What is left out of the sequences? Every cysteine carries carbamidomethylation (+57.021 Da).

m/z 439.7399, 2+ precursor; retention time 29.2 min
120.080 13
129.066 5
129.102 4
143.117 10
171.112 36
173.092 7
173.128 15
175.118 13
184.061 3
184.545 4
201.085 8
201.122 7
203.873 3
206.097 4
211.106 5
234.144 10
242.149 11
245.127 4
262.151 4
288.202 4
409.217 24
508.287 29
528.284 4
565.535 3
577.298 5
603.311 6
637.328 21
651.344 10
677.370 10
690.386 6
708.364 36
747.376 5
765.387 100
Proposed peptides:
1. LGAEVFSR (99%)
Mods: none
Formula: C39H63N11O12
Monoisotopic mass: 877.4658 Da
Precursor error: -0.6 ppm
Share of listed intensity explained: 76%
Bond coverage: 7 of 7
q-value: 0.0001
Protein: Alcohol dehydrogenase transcription factor myb/sant-like protein (lido-9, O17149)
Organism: Caenorhabditis elegans
Observed mass: 877.465 Da
Residues the ladder does not order: none
Annotation: 120.080 is F immonium; 129.066 is int(GA); 143.117 is a2; 171.112 is b2; 173.092 is int(AE-CO); 175.118 is y1; 201.085 is int(AE); 242.149 is b3; 245.127 is y2-NH3; 262.151 is y2; 409.217 is y3; 508.287 is y4; 637.328 is y5; 708.364 is y6; 747.376 is y7-H2O; 765.387 is y7

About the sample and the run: Sample organism: Caenorhabditis elegans. Conditions of this sample: material: embryos; treatment: heat stress (26 °C); extract: GFP-Trap immunoprecipitation. Proteins were proteolysed with trypsin. Acquisition: HCD on Orbitrap Exploris 480.